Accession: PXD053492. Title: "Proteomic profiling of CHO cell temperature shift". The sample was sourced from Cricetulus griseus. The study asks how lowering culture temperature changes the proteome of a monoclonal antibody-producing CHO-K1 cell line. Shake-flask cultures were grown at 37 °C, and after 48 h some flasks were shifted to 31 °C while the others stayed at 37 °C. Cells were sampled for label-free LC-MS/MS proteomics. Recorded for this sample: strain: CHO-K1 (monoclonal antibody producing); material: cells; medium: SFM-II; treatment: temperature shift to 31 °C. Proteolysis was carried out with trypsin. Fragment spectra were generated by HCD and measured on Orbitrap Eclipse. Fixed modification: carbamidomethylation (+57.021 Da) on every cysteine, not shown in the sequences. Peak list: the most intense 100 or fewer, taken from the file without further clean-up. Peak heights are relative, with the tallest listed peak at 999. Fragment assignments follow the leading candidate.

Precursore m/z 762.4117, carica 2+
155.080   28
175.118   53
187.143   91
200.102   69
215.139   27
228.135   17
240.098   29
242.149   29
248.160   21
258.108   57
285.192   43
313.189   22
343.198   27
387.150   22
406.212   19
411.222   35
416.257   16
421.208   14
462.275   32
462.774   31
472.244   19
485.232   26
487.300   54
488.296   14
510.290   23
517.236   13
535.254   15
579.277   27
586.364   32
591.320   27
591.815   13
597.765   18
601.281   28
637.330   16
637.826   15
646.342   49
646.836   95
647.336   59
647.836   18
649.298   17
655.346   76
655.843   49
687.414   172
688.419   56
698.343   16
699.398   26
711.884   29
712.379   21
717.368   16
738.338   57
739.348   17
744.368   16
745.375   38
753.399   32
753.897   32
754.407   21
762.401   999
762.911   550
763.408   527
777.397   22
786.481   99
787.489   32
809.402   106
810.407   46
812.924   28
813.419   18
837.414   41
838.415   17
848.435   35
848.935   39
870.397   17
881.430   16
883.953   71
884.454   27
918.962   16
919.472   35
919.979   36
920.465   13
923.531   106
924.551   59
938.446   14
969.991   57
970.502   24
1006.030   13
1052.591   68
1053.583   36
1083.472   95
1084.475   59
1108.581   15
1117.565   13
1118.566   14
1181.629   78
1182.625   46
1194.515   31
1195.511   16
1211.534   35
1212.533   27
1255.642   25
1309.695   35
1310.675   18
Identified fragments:
* 687.414 = y6
* 923.531 = y8
* 786.481 = y7
* 646.836 = y11-NH3++
* 187.143 = a2
* 1181.629 = y10
* 655.346 = y11++
* 200.102 = internal AQ
* 1052.591 = y9
* 647.336 = y11-NH3++ isotope
* 738.338 = b6
* 258.108 = internal QE
* 688.419 = y6 isotope
* 487.300 = y4
* 175.118 = y1
* 655.843 = y11++ isotope
* 646.342 = y11-H2O++
* 1182.625 = y10 isotope
* 837.414 = b7
* 1309.695 = y11
* 586.364 = y5
* 787.489 = y7 isotope
* 753.399 = prec-H2O++
* 753.897 = prec-H2O++ isotope
* 462.275 = y8++
* 462.774 = y8++ isotope
* 240.098 = internal QE-H2O
* 242.149 = internal LQ
* 711.884 = y12++
* 601.281 = b5
* 343.198 = b3
* 591.320 = y10++
* 215.139 = b2
* 313.189 = internal AQL
* 387.150 = internal QEE
* 712.379 = y12++ isotope
* 472.244 = b4
* 647.836 = y11-NH3++ 2nd isotope
* 838.415 = b7 isotope
* 739.348 = b6 isotope
* 416.257 = y3
* 1108.581 = b10
* 938.446 = b8
* 920.465 = b8-H2O
First choice: TLQEEHVTVAQLR
Match confidence: 0.99
Other candidates: -
Chemical formula: C65H110N20O22
Calculated mass: 1522.8104 Da
Share of listed intensity explained: 36%
Protein match: Plectin (LOC113834516, A0A8C2MMF7)
Order taken from the database: Q11-L12